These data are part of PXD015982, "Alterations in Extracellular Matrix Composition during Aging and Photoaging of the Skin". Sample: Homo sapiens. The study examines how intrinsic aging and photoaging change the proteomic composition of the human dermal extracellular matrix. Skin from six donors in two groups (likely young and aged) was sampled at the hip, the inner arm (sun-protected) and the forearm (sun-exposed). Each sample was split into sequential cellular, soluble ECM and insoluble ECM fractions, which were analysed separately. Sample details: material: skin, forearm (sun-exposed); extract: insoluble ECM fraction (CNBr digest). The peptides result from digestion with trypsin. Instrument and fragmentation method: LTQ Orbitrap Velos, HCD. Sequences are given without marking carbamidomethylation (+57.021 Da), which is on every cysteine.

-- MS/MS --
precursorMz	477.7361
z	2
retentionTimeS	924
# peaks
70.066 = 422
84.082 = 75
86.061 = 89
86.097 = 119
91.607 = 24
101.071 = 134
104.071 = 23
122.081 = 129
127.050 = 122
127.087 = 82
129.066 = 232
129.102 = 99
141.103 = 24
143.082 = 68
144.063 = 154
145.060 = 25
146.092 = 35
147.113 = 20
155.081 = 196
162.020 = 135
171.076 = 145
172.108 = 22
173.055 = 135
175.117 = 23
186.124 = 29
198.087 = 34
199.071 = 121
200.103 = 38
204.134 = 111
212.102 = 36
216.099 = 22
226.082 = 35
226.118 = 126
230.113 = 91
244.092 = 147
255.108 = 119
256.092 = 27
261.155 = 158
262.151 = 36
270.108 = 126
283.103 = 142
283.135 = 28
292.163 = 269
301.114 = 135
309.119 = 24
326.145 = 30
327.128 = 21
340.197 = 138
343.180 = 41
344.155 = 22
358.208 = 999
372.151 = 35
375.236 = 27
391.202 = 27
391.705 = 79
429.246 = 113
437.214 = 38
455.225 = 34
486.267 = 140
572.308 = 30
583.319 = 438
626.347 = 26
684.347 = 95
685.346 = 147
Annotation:
immonium P	70.066
immonium K-NH3	84.082
internal-AG-CO	101.071
internal-PG-CO	127.087
internal-AG	129.066
y1-H2O	129.102
a2	145.060
y1	147.113
internal-PG	155.081
b2	173.055
y2-H2O	186.124
internal-AGA	200.103
y2	204.134
internal-PGG	212.102
a3	216.099
b3-H2O	226.082
internal-GAP	226.118
b3	244.092
y3	261.155
b4-H2O	283.103
y7++	292.163
b4	301.114
y4-H2O	340.197
a5	344.155
y4	358.208
b5	372.151
y5	429.246
internal-PGAPGG	437.214
y6	486.267
y7	583.319
Top candidate: GDAGAPGAPGGK, 0.99
PTMs: none
Calculated monoisotopic mass: 953.4567 Da
Precursor mass error: +1.0 ppm
Explained intensity: 67%
Protein match: Collagen alpha-1(III) chain (COL3A1, P02461)
Location: 663-674
Species: Homo sapiens
Order not shown by the fragments: G1-D2